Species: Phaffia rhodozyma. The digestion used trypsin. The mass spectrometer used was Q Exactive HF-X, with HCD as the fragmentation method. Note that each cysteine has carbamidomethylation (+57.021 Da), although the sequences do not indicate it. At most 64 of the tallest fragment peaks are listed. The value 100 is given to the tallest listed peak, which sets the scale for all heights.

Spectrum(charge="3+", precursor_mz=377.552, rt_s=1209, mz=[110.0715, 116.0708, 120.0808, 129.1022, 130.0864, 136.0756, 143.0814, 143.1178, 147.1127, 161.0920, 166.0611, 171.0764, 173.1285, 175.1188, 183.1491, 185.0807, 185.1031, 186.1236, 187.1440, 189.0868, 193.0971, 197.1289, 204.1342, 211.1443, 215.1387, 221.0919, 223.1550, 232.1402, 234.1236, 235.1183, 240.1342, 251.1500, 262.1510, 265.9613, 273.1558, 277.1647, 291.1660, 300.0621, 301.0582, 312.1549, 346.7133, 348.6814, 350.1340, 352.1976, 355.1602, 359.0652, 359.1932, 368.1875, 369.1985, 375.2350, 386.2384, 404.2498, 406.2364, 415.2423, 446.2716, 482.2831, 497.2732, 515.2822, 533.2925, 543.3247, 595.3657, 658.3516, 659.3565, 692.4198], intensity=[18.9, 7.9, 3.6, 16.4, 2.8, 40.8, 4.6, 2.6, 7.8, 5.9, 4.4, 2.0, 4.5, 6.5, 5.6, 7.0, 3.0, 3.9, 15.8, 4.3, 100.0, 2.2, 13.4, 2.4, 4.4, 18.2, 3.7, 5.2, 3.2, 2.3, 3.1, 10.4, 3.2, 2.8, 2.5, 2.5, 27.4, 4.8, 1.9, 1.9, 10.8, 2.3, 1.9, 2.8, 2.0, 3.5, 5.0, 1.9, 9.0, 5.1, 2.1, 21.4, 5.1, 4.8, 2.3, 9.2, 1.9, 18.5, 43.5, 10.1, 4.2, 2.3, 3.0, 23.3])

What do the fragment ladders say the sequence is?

The precursor at m/z 377.552, charge 3+, has a neutral mass of 1129.634 Da.

For the y series, read from the C-terminus and start from water plus a proton (19.018):
y1 175.1188: +156.1010 = R
y2 232.1402: +57.0214 = G
y3 369.1985: +137.0583 = H
y4 482.2831: +113.0846 = L/I
y5 595.3657: +113.0826 = L/I
y6 692.4198: +97.0541 = P
From: last y ion; to: whole peptide (MH+); difference: 438.22 = residues not identified by this step

Partial sequence: <gap 438.22>PLLHGR. Each L may be isoleucine.

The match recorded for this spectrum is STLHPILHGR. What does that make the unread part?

438.22: STLH, 438.223 by calculation
Peptide mass: 1129.636 Da (calculated).

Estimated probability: 0.99
Peak annotations:
  110.0715 imm. H
  161.0920 a2
  171.0764 b2-H2O
  175.1188 y1
  185.1031 y3^2+
  189.0868 b2
  232.1402 y2
  277.1647 y7^3+
  346.7133 y6^2+
  369.1985 y3
  415.2423 y7^2+
  482.2831 y4
  595.3657 y5
  692.4198 y6
Likely interfering peptide: GYELSGK (2+, m/z 377.19): y1 147.1127, y2 204.1342, b2 221.0919, y3 291.1660, b3 350.1340, y4 404.2498, y5 533.2925